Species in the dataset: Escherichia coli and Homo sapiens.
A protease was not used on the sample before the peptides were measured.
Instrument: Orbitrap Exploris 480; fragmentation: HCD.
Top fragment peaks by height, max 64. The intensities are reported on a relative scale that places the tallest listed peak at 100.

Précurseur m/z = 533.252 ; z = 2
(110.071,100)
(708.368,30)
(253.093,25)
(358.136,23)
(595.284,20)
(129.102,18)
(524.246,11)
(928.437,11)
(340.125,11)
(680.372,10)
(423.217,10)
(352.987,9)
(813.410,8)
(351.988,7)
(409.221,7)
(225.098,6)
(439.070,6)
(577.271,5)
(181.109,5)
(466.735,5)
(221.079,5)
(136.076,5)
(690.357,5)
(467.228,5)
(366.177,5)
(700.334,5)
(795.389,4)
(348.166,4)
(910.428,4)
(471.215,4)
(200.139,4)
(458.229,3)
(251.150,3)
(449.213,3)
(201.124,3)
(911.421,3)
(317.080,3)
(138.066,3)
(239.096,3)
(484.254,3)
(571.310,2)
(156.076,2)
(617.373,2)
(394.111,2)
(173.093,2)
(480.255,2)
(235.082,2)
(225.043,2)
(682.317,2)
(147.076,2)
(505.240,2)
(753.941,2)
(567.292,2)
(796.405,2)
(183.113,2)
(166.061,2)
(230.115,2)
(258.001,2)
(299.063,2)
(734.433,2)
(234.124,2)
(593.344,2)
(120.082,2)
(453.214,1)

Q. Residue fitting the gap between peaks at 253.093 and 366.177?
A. They sit 113.084 apart, and that matches leucine or isoleucine (L/I) (residue mass 113.084).

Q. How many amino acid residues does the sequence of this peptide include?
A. It has 9 residues.

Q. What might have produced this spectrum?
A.
  HDLTQIHSD (prob. 99%)

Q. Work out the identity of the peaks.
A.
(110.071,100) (H immonium)
(708.368,30) (b6)
(253.093,25) (b2)
(358.136,23) (y3)
(595.284,20) (b5)
(129.102,18) (?)
(524.246,11) (prec-H2O(2+))
(928.437,11) (y8)
(340.125,11) (y3-H2O)
(680.372,10) (a6)
(423.217,10) (b7(2+))
(352.987,9) (?)
(813.410,8) (y7)
(351.988,7) (?)
(409.221,7) (?)
(225.098,6) (a2)
(439.070,6) (?)
(577.271,5) (b5-H2O)
(181.109,5) (?)
(466.735,5) (b8(2+))
(221.079,5) (y2)
(136.076,5) (?)
(690.357,5) (b6-H2O)
(467.228,5) (b4)
(366.177,5) (b3)
(700.334,5) (y6)
(795.389,4) (?)
(348.166,4) (b3-H2O)
(910.428,4) (y8-H2O)
(471.215,4) (?)
(200.139,4) (?)
(458.229,3) (int. DLTQ)
(251.150,3) (int. IH)
(449.213,3) (b4-H2O)
(201.124,3) (?)
(911.421,3) (?)
(317.080,3) (?)
(138.066,3) (?)
(239.096,3) (?)
(484.254,3) (?)
(571.310,2) (?)
(156.076,2) (?)
(617.373,2) (?)
(394.111,2) (?)
(173.093,2) (?)
(480.255,2) (int. TQIH)
(235.082,2) (b2-H2O)
(225.043,2) (?)
(682.317,2) (y6-H2O)
(147.076,2) (?)
(505.240,2) (?)
(753.941,2) (?)
(567.292,2) (a5)
(796.405,2) (?)
(183.113,2) (?)
(166.061,2) (?)
(230.115,2) (int. TQ)
(258.001,2) (?)
(299.063,2) (?)
(734.433,2) (?)
(234.124,2) (?)
(593.344,2) (?)
(120.082,2) (?)
(453.214,1) (y4-H2O)

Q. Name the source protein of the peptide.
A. Proteasome activator complex subunit 3 (PSME3, P61289, Homo sapiens), residues 53 to 61.

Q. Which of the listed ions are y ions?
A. y2, y3, y6, y7 and y8.

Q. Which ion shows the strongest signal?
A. m/z 110.071 is due to H immonium, that is, the immonium ion of histidine.

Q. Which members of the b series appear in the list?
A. b2, b3, b4, b5, b6, b7 and b8.